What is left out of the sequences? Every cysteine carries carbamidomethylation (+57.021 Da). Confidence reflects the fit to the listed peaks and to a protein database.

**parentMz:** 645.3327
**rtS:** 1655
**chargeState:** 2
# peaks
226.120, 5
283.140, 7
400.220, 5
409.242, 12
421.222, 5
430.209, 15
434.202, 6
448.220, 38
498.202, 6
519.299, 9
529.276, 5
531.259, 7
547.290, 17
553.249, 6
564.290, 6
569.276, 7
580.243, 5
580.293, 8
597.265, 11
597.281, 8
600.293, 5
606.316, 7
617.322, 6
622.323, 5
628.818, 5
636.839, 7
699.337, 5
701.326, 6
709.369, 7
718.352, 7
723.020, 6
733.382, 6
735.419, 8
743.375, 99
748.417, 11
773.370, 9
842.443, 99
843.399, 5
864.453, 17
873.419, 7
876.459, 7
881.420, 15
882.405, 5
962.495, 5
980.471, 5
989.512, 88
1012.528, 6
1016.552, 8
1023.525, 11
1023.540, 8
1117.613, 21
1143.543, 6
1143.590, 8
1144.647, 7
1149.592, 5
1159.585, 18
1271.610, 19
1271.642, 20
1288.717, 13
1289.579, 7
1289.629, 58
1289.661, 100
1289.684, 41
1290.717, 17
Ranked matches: {"GDKFVGNYYVK": 0.99}
Share of listed intensity explained: 54% | Backbone bonds with an ion: 7 of 10 | Residues whose order the peaks leave open: G1-D2, G6-N7, Y9-V10
Assigned peaks:
- precursor, 1289.661
- y7, 842.443
- y6, 743.375
- y8, 989.512
- b4, 448.220
- y9, 1117.613
- b5, 547.290
- b8, 881.420
- b4-H2O, 430.209
- y3, 409.242
- b3-H2O, 283.140
- b7, 718.352
- internal VGNY, 434.202
- internal GNYY, 498.202
- b7-NH3, 701.326
- b10, 1143.543
- b5-H2O, 529.276

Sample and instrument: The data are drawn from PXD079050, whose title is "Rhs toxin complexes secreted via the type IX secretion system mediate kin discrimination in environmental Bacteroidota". Sample source (organism): Chryseobacterium nematophagum. The sample: material: culture supernatant (secreted proteins); time: overnight culture; extract: TCA precipitation. The enzyme used for digestion was trypsin. Instrument: timsTOF HT.